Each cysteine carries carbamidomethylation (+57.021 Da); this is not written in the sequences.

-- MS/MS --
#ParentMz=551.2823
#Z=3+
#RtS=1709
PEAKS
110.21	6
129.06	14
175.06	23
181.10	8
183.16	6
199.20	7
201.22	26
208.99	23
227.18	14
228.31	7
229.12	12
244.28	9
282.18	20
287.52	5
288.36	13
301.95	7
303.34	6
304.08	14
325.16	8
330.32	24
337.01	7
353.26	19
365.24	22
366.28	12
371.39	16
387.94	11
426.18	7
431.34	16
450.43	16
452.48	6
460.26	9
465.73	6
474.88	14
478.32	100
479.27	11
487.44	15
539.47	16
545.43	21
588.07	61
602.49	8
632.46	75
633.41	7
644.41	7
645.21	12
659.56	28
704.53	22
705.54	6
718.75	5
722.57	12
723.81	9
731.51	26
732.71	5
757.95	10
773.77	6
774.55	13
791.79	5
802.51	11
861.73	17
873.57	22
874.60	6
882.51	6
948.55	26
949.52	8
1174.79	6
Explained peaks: {"y1 +R": 175.06, "y2 +K": 303.34, "y4 +AL": 487.44, "y4 2+": 244.28, "y5 +D": 602.49, "y5 2+": 301.95, "y6 +G": 659.56, "y6 2+": 330.32, "y7 +D": 774.55, "y8 +S": 861.73, "y8 2+": 431.34, "y9 +S": 948.55, "y9 2+": 474.88, "y10 2+ +E": 539.47, "y11 +P": 1174.79, "y11 2+": 588.07, "y12 2+ +L": 644.41, "y14 2+ +GV": 722.57, "y15 2+ +A": 757.95, "b4": 365.24, "b4 2+": 183.16, "b5 +L": 478.32, "b6 2+ +P": 288.36, "b7 +E": 704.53, "b5-H2O": 460.26, "a2": 181.10, "a5": 450.43, "b2 or y3 2+": 208.99, "parent-H2O 3+": 545.43, "b5 isotope": 479.27, "b7 isotope": 705.54, "y9 isotope": 949.52}
Assignment: HAGVLPESSDGDALKR
Estimated probability: 0.90
Calculated mass: 1650.8325 Da
Error: -4.5 ppm
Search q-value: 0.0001
Source protein: Uroporphyrinogen decarboxylase (hemE, A0AAX3WLZ1)
Protein positions: 228-243

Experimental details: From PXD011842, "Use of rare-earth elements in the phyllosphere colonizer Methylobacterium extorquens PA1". Material from Methylorubrum extorquens PA1 was analysed. Conditions of this sample: strain: PA1; material: bacterial cells. The proteins underwent trypsin digestion. The instrument in this experiment was Orbitrap Fusion; ions were fragmented by HCD. MS2 resolution: low (0.5 m/z tolerance).